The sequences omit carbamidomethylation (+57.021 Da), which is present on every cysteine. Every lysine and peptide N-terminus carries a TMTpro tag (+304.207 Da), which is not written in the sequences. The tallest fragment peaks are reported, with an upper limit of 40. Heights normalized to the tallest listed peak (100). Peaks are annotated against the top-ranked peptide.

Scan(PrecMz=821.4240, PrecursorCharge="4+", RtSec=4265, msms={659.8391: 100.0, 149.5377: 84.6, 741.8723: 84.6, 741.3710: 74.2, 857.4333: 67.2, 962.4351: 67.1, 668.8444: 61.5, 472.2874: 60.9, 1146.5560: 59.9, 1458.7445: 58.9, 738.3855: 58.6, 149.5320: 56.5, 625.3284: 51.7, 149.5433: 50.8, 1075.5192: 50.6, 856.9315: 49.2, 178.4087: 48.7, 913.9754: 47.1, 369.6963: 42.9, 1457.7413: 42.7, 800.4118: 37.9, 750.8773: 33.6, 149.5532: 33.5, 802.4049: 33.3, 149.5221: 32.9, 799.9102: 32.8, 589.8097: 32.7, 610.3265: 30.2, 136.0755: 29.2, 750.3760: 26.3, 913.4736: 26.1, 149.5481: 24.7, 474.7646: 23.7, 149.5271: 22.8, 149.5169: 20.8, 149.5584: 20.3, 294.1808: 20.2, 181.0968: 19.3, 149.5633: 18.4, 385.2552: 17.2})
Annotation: 385.2552 y3+ +PLR | 472.2874 y4+ +S | 802.4049 y7+ +NTD | 962.4351 y8+ +C | 1075.5192 y9+ +L | 1146.5560 y10+ +A | 1457.7413 y13+ +PTI | 610.3265 b3+ +AD[Dehydrated]H | 738.3855 b4+ +Q | 369.6963 b4++ | 474.7646 b6++ +PL | 589.8097 b8++ +TE | 625.3284 b9++ +A | 668.8444 b10++ +S | 750.3760 b11++ +Y | 799.9102 b12++ +V | 856.9315 b13++ +N | 913.4736 b14++ +L | 659.8391 b10-H2O++ | 741.3710 b11-H2O++ | 136.0755 imm. Y | 741.8723 b11-H2O++ iso1 | 750.8773 b11++ iso1 | 800.4118 b12++ iso1 | 857.4333 b13++ iso1 | 913.9754 b14++ iso1 | 1458.7445 y13+ iso1
Likeliest peptide: AD[Dehydrated]HQPLTEASYVNLPTIALCNTDSPLR (very likely, 85%); else none of these (long shot, 15%)
PTMs: dehydration on D2; Elemental formula: C137[13C]7H229N37[15N]2O46S; Calculated monoisotopic mass: 3281.6675 Da; Mass error: -0.2 ppm; Matched intensity: 74%; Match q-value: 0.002; Observed mass: 3281.667 Da

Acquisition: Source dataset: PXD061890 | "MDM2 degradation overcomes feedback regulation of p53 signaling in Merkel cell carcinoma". Sample species: Homo sapiens. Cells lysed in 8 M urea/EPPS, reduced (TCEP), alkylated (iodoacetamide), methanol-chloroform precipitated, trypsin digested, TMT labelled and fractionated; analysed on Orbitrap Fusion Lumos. Proteolytic enzyme: trypsin. The measurements used Orbitrap Fusion Lumos as the mass spectrometer and HCD for fragmentation.